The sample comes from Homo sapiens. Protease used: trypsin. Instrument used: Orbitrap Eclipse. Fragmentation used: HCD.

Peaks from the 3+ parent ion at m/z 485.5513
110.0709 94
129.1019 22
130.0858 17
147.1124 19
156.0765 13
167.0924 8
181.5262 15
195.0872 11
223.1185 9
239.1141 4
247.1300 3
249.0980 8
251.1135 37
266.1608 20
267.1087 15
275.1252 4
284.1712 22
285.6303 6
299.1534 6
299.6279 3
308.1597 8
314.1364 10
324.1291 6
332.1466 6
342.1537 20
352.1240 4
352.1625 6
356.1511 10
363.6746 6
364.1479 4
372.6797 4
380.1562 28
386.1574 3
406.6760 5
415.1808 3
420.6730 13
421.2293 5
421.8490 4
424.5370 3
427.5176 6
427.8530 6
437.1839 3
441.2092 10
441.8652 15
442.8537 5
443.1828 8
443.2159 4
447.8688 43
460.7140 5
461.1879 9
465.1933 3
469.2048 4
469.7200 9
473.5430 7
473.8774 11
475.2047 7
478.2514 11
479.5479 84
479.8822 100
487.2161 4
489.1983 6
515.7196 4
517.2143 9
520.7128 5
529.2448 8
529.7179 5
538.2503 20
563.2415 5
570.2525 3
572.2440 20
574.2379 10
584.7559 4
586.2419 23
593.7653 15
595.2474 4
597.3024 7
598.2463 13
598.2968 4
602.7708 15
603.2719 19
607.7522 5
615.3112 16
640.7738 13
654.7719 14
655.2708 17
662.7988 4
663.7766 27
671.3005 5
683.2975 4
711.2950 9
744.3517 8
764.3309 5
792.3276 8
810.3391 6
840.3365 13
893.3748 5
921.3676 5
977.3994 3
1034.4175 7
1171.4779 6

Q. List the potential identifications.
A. (+42.01)-AHEHGHEHGHHK
Probability: 99%
Alternative assignments: nothing close

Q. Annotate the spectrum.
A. 110.0709 imm. H | 129.1019 y1-H2O | 130.0858 y1-NH3 | 147.1124 y1 | 167.0924 internal HG-CO | 195.0872 internal HG | 223.1185 a2 | 239.1141 internal HE-CO | 247.1300 internal HH-CO | 249.0980 internal HE-H2O | 251.1135 b2 | 266.1608 y2-H2O | 267.1087 internal HE | 275.1252 internal HH | 284.1712 y2 | 308.1597 y5 2+ | 324.1291 internal EHG | 332.1466 internal HGH | 352.1625 a3 | 356.1511 b6 2+ | 363.6746 y6-H2O 2+ | 372.6797 y6 2+ | 380.1562 b3 | 420.6730 b7 2+ | 421.2293 y3 | 441.2092 y7 2+ | 447.8688 y11 3+ | 460.7140 y8-H2O 2+ | 461.1879 internal HEHG | 469.2048 internal HGHH | 469.7200 y8 2+ | 478.2514 y4 | 479.5479 prec-H2O 3+ | 479.8822 prec-H2O 3+ 13C | 489.1983 b8 2+ | 517.2143 b4 | 529.2448 y9-H2O 2+ | 538.2503 y9 2+ | 574.2379 b5 | 586.2419 b10 2+ | 593.7653 y10-H2O 2+ | 602.7708 y10 2+ | 603.2719 y10 2+ 13C | 615.3112 y5 | 654.7719 b11 2+ | 655.2708 b11 2+ 13C | 671.3005 y11 2+ | 683.2975 a6 | 711.2950 b6 | 744.3517 y6 | 840.3365 b7 | 977.3994 b8 | 1034.4175 b9 | 1171.4779 b10